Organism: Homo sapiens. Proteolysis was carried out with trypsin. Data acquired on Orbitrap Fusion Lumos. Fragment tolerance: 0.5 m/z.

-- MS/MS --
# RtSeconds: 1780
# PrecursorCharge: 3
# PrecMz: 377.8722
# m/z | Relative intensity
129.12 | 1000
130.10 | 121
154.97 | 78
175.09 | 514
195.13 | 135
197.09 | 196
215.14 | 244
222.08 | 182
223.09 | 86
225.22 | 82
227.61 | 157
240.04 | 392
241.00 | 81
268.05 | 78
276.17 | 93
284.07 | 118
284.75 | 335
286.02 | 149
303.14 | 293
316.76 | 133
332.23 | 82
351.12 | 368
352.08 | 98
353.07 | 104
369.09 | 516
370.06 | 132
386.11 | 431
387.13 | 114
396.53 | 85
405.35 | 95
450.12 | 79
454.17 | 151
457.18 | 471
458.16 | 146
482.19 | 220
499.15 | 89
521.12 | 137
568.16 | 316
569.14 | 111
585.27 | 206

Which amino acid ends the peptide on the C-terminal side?
K = lysine.

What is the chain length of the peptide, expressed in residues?
Residue count: 11.

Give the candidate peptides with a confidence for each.
KQLPTGDSSAK, 0.95

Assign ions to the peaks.
568.16 → b5
284.75 → b5(2+)
450.12 → b4-17
129.12 → y1-18 or b2(2+)
569.14 → b5 iso1